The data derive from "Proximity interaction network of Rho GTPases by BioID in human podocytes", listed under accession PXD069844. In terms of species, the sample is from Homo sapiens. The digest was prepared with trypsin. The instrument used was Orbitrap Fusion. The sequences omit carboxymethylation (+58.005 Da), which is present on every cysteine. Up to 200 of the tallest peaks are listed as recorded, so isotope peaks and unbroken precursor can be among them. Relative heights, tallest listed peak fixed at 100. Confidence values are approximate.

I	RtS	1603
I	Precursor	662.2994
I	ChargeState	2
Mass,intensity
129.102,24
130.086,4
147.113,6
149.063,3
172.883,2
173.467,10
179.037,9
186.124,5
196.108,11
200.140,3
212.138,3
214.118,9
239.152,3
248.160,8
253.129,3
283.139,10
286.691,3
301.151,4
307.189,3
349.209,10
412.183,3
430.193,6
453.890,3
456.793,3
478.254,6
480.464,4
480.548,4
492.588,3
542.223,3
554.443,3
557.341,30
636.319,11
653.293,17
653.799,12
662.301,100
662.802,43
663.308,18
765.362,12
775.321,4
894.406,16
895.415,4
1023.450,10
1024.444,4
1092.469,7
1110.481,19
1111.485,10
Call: [+27.9949]-GKSEEESAETTK
Confidence in the match: good, 90%
Backbone bonds with an ion: 10 of 11 | Taxon: Homo sapiens | Precursor neutral mass: 1322.584 Da | Residues whose order the peaks leave open: G1-K2
Ions assigned: y1 at 147.113, y2 at 248.160, y3 at 349.209, y4 at 478.254, y6 at 636.319, y7 at 765.362, y8 at 894.406, y9 at 1023.450, y10 at 1110.481, b2 at 214.118, b3 at 301.151, b4 at 430.193, b7 at 775.321, y1-H2O at 129.102, y1-NH3 at 130.086, y10-H2O at 1092.469, b2-H2O at 196.108, b3-H2O at 283.139, b4-H2O at 412.183, a2 at 186.124, p-H2O++ at 653.293, p++ at 662.301, p-H2O++ 13C at 653.799, p++ 13C at 662.802, p++ 13C2 at 663.308, y8 13C at 895.415, y9 13C at 1024.444, y10 13C at 1111.485